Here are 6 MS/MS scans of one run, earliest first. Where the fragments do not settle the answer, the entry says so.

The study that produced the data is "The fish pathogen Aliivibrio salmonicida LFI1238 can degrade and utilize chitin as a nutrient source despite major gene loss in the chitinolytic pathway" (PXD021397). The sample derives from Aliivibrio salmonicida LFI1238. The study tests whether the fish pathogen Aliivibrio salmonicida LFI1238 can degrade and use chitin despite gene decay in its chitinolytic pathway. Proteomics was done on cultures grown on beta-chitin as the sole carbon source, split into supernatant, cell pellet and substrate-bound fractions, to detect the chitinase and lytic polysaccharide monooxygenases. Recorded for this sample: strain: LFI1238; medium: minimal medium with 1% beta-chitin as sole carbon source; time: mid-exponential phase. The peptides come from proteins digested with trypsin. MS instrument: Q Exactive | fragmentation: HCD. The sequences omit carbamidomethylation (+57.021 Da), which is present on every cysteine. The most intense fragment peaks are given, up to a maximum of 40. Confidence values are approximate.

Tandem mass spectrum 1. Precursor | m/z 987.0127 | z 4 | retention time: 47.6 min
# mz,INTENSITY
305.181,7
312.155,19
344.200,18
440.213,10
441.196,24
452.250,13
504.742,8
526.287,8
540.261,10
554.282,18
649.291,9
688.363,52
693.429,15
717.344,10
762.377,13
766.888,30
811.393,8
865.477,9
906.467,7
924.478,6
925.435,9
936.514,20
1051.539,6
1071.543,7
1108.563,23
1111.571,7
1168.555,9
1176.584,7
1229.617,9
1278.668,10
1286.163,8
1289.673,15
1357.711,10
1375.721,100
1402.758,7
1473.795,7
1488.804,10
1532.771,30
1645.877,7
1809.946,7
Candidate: unidentified

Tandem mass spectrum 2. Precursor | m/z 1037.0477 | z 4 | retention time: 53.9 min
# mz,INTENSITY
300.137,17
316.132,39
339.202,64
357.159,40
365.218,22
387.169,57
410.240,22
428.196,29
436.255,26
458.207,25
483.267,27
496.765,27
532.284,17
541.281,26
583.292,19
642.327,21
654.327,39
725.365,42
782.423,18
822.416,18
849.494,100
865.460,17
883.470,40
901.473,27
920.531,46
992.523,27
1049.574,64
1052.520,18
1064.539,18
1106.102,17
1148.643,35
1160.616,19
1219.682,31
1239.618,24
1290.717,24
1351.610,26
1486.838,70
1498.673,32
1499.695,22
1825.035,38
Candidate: not identified

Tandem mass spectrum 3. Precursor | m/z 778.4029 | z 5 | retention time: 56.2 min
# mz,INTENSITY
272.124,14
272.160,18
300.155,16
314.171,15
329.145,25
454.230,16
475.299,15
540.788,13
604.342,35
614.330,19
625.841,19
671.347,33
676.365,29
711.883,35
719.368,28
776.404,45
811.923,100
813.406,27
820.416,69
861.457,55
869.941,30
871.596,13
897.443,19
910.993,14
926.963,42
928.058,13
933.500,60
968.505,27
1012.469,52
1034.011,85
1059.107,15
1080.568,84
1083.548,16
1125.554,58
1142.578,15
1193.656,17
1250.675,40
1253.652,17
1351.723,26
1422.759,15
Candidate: unidentified

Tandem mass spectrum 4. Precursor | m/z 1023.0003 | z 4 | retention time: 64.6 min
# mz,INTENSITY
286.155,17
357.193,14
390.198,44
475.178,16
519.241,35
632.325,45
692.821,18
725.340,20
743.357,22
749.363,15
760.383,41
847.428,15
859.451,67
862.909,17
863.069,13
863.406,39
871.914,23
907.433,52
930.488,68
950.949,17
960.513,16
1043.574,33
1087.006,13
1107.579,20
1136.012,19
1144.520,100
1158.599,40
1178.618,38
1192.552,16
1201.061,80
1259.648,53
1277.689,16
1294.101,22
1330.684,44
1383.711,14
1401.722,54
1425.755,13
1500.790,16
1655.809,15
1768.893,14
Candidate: no confident match

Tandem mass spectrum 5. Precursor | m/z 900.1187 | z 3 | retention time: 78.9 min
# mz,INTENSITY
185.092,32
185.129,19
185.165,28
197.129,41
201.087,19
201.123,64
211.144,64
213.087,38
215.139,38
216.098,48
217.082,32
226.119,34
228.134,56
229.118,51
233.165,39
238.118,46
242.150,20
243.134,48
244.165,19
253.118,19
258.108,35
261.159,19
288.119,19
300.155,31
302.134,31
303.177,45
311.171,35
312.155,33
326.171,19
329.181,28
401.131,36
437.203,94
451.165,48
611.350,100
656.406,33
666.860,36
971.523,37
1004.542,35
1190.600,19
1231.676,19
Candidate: FGASSLLTNLLNTLEVTAETADPSAY
Estimated confidence: 60%
Other candidates: anything else [40%]
Fragment ions:
253.118 → y2
437.203 → y4
1004.542 → b10
1231.676 → b12

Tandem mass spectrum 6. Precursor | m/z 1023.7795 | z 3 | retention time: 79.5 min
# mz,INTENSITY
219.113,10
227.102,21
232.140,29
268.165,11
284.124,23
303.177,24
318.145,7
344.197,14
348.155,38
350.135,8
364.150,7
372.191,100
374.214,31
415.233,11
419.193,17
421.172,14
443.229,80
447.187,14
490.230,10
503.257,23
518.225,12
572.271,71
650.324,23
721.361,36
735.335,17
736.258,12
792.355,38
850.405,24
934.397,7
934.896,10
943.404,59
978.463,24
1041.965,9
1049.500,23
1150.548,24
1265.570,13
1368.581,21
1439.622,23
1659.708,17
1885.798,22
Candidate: no peptide assigned